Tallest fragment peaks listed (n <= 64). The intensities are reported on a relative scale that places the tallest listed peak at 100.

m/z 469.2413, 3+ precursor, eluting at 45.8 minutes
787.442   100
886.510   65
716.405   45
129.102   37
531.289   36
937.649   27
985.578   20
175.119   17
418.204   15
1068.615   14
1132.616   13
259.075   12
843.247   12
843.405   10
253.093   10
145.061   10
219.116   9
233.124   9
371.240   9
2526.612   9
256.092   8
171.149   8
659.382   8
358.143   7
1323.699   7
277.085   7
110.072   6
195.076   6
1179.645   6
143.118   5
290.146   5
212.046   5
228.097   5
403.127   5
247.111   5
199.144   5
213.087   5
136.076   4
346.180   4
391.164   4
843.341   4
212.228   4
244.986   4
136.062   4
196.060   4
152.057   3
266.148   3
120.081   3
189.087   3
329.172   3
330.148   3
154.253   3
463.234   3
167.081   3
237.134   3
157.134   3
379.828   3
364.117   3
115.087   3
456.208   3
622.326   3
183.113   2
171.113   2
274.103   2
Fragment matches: y1 +R 175.12, y2 +D 290.15, y3 +Q 418.20, y4 +L 531.29, y4 2+ 266.15, y5 +K 659.38, y6 +G 716.41, y7 +A 787.44, y8 +V 886.51, y9 +V 985.58, y10 +M[+15.9949] 1132.62, b2 +GS 145.06, b3 +E 274.10, y10-CH4SO 1068.62, y11-H2O 2+ 622.33, b3-H2O 256.09, b4-H2O 403.13, b5-CH4SO 456.21, precursor-H2O 3+ 463.23, VA-CO internal 143.12, VA internal 171.11, VV-CO internal 171.15, VV internal 199.14, M[+15.9949]V-CO internal 219.12, M[+15.9949]V internal 247.11, EM[+15.9949]-H2O internal 259.08, EM[+15.9949] internal 277.09, M[+15.9949]VV internal 346.18, SEM[+15.9949] internal 364.12
Match: GSEM[+15.9949]VVAGKLQDR
Confidence in the match: almost certain, 99%
PTMs: oxidation on M4
Formula: C57H100N18O21S
Bond coverage: 11 of 12
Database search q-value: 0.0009
Species: Homo sapiens

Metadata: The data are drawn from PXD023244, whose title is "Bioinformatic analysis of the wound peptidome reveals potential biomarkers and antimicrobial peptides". The origin of the sample is Homo sapiens. The peptides went into the measurement without being digested by a protease.